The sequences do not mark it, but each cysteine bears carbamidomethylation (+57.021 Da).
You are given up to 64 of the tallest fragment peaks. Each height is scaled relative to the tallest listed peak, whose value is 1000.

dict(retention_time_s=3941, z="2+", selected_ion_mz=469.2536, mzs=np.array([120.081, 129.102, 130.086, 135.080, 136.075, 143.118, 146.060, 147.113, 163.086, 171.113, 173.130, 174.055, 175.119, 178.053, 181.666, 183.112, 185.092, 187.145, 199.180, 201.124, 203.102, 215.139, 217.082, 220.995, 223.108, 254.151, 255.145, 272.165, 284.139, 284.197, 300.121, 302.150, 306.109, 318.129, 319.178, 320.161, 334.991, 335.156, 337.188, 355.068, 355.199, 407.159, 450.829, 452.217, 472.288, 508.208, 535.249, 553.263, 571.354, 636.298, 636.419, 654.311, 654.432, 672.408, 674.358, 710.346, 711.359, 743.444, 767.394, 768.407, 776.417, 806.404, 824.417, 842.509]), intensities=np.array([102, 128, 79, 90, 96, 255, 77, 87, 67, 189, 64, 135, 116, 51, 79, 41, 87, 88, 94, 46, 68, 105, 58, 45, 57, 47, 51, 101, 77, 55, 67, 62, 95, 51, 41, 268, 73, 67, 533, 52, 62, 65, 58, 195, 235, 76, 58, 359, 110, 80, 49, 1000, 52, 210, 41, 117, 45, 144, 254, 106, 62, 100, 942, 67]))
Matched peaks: y1 = 147.113; y2 = 337.188; y3 = 452.217; y4 = 553.263; y5 = 654.311; y6 = 767.394; y7 = 824.417; b2 = 171.113; b3 = 284.197; y1-H2O = 129.102; y1-NH3 = 130.086; y2-H2O = 319.178; y2-NH3 = 320.161; y4-H2O = 535.249; y5-H2O = 636.298; y7-H2O = 806.404; a2 = 143.118; int TT-H2O = 185.092; int IT-CO = 187.145; int TT = 203.102; int IT = 215.139; int TD = 217.082; int TTD-H2O = 300.121; int DW(+3.99) = 306.109; int TTD = 318.129; int TDW(+3.99) = 407.159; int TTDW(+3.99) = 508.208
Top hit: LGITTDW(+3.99)K 0.90
PTMs: oxidation to kynurenine on W7
Chemical formula: C42H68N10O14
Error: +1.1 ppm
Bond coverage: 7 of 7
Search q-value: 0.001

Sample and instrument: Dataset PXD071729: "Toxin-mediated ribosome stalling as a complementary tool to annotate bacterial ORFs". Species of origin: Mycobacterium tuberculosis H37Rv. Proteins were subjected to digestion with trypsin. Run on Orbitrap Eclipse.